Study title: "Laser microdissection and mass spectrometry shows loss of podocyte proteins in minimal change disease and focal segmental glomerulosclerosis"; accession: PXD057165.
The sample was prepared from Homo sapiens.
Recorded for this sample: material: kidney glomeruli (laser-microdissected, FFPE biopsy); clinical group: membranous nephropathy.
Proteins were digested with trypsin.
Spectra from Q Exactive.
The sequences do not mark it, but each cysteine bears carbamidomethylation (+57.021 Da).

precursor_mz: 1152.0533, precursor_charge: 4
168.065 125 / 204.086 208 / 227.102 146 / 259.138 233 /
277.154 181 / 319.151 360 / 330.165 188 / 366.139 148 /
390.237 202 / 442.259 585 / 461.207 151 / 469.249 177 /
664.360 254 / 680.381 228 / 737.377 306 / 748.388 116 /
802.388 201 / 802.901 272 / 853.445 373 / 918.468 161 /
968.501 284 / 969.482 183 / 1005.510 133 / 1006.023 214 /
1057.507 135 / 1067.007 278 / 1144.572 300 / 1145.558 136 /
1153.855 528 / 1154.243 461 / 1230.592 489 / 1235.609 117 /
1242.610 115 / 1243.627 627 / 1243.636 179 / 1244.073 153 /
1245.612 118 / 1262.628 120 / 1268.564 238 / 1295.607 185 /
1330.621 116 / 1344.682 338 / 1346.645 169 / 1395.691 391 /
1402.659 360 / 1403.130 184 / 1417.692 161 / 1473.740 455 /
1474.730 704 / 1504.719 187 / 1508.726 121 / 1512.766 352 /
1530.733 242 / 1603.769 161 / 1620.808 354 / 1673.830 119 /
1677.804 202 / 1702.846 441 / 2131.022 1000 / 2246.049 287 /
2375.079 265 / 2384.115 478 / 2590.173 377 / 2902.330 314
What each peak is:
469.249 y4
853.445 y8
1230.592 y11
1530.733 y13
1677.804 y14
2131.022 y18
2246.049 y19
2375.079 y20
2590.173 y22
1295.607 y22(2+)
1402.659 y24(2+)
330.165 b3
461.207 b4
918.468 b8
1144.572 b10
1243.636 b11
1344.682 b12
1504.719 b13
1603.769 b14
802.388 b14(2+)
1702.846 b15
1057.507 y18-NH3(2+)
Rank 1: DTLMISRTPEVTCVVVDVSQEDPEVQFNWYVDGVEVHNAK [90%]
Mods: only the fixed ones
Chemical formula: C201H310N52O68S2
Calculated mass: 4604.1839 Da
Mass error: +0.0 ppm
Explained intensity: 37%
Backbone bonds with an ion: 19 of 39
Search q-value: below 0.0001
From protein: Immunoglobulin heavy constant gamma 4 (IGHG4, P01861)
Observed mass: 4604.184 Da